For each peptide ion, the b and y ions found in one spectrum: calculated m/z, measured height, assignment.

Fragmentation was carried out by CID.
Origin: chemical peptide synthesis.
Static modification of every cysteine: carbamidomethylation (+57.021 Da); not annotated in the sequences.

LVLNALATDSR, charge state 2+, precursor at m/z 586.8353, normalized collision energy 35
- 175.119/2 y1
- 213.160/27 b2
- 262.151/32 y2
- 326.244/12 b3
- 367.196/5 y7²⁺
- 377.178/26 y3
- 424.217/2 y8²⁺
- 440.287/10 b4
- 478.226/57 y4
- 480.759/69 y9²⁺
- 511.324/44 b5
- 530.293/6 y10²⁺
- 549.263/97 y5
- 624.408/30 b6
- 662.347/100 y6
- 695.445/14 b7
- 733.384/42 y7
- 796.493/8 b8
- 847.427/64 y8
- 911.520/19 b9
- 960.511/97 y9
- 998.552/6 b10
- 1059.579/2 y10

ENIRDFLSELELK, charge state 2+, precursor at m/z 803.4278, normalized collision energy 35
- 260.197/22 y2
- 389.239/5 y3
- 488.248/2 b8²⁺
- 502.324/23 y4
- 513.278/7 b4
- 552.770/8 b9²⁺
- 609.312/9 b10²⁺
- 625.343/2 y10²⁺
- 628.305/17 b5
- 631.366/7 y5
- 673.833/6 b11²⁺
- 681.885/4 y11²⁺
- 718.398/18 y6
- 730.375/7 b12²⁺
- 738.906/39 y12²⁺
- 775.373/11 b6
- 831.482/5 y7
- 888.457/33 b7
- 975.489/15 b8
- 978.551/17 y8
- 1093.578/11 y9
- 1104.532/65 b9
- 1217.616/32 b10
- 1249.679/1 y10
- 1346.659/100 b11
- 1459.743/40 b12

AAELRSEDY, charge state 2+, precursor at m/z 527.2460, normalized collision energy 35
- 182.081/31 y1
- 272.124/16 b3
- 297.108/51 y2
- 314.674/2 b6²⁺
- 379.196/3 b7²⁺
- 385.208/12 b4
- 391.688/1 y6²⁺
- 426.151/4 y3
- 436.709/40 b8²⁺
- 456.209/51 y7²⁺
- 491.727/13 y8²⁺
- 513.183/27 y4
- 541.309/42 b5
- 628.341/12 b6
- 669.284/55 y5
- 757.384/86 b7
- 782.368/52 y6
- 872.411/100 b8
- 911.411/64 y7
- 982.448/4 y8

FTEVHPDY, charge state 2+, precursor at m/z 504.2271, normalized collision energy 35
- 182.081/6 y1
- 249.123/35 b2
- 378.166/5 b3
- 394.161/27 y3
- 413.690/10 b7²⁺
- 430.693/4 y7²⁺
- 477.234/6 b4
- 531.220/11 y4
- 614.293/19 b5
- 630.288/21 y5
- 759.331/100 y6
- 826.373/8 b7
- 860.378/20 y7

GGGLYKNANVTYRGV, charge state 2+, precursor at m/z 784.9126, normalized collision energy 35
- 285.156/5 b4
- 331.209/4 y3
- 448.219/10 b5
- 494.272/10 y4
- 561.307/13 y10²⁺
- 576.314/4 b6
- 595.320/35 y5
- 642.838/22 y11²⁺
- 690.357/10 b7
- 694.388/12 y6
- 697.862/20 b13²⁺
- 699.380/3 y12²⁺
- 726.373/9 b14²⁺
- 727.891/6 y13²⁺
- 756.402/4 y14²⁺
- 761.394/9 b8
- 808.431/26 y7
- 875.437/3 b9
- 879.468/42 y8
- 974.505/10 b10
- 993.511/100 y9
- 1075.553/3 b11
- 1121.606/36 y10
- 1238.616/3 b12
- 1284.670/14 y11

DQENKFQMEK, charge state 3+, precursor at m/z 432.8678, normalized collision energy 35
- 147.113/5 y1
- 244.093/27 b2
- 268.131/3 y4²⁺
- 276.155/5 y2
- 341.665/6 y5²⁺
- 373.135/8 b3
- 381.674/3 b6²⁺
- 405.713/8 y6²⁺
- 407.196/36 y3
- 445.704/12 b7²⁺
- 462.734/50 y7²⁺
- 511.224/11 b8²⁺
- 527.255/100 y8²⁺
- 535.254/14 y4
- 575.745/6 b9²⁺
- 591.285/3 y9²⁺
- 615.273/3 b5
- 682.323/5 y5

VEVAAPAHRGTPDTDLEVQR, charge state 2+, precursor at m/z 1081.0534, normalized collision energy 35
- 399.224/2 b4
- 402.246/13 y3
- 470.261/1 b5
- 531.289/2 y4
- 644.373/90 y5
- 701.857/1 b14²⁺
- 759.400/6 y6
- 762.382/4 y13²⁺
- 775.410/4 b8
- 815.913/6 b16²⁺
- 846.427/13 y15²⁺
- 860.447/100 y7
- 880.434/5 b17²⁺
- 881.945/7 y16²⁺
- 917.464/5 y17²⁺
- 929.968/2 b18²⁺
- 931.511/18 b9
- 966.998/84 y18²⁺
- 975.474/2 y8
- 988.532/11 b10
- 993.998/3 b19²⁺
- 1031.519/2 y19²⁺
- 1072.527/45 y9
- 1089.580/4 b11
- 1173.575/2 y10
- 1186.633/3 b12
- 1230.596/15 y11
- 1301.660/93 b13
- 1386.697/2 y12
- 1517.734/66 b15
- 1630.818/2 b16
- 1759.861/8 b17
- 1858.929/2 b18
- 1986.988/3 b19

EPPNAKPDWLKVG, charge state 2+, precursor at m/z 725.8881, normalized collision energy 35
- 303.203/2 y3
- 574.790/2 b10²⁺
- 602.366/4 y5
- 612.840/6 y11²⁺
- 638.838/2 b11²⁺
- 661.367/31 y12²⁺
- 688.372/5 b12²⁺
- 717.393/100 y6
- 814.446/4 y7
- 849.410/2 b8
- 942.541/1 y8
- 1148.573/2 b10
- 1224.674/1 y11

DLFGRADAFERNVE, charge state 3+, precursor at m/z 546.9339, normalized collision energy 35
- 229.118/7 b2
- 247.129/3 y2
- 330.677/2 b6²⁺
- 361.172/2 y3
- 376.187/3 b3
- 388.190/3 b7²⁺
- 397.196/5 y6²⁺
- 423.709/5 b8²⁺
- 432.714/3 y7²⁺
- 433.208/3 b4
- 490.228/5 y8²⁺
- 497.243/18 b9²⁺
- 517.273/5 y4
- 525.746/61 y9²⁺
- 561.764/2 b10²⁺
- 632.307/24 y11²⁺
- 639.815/4 b11²⁺
- 646.315/10 y5
- 660.346/2 b6
- 696.836/21 b12²⁺
- 705.842/100 y12²⁺
- 746.371/64 b13²⁺
- 762.384/2 y13²⁺
- 775.373/2 b7
- 793.384/3 y6
- 846.410/5 b8
- 864.421/2 y7

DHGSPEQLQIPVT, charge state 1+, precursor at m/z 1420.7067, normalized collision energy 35
- 623.242/1 b6
- 751.301/4 b7
- 864.385/12 b8
- 992.443/32 b9
- 1024.567/2 y9
- 1105.527/100 b10
- 1168.621/2 y11
- 1202.580/2 b11
- 1301.648/21 b12
- 1305.680/6 y12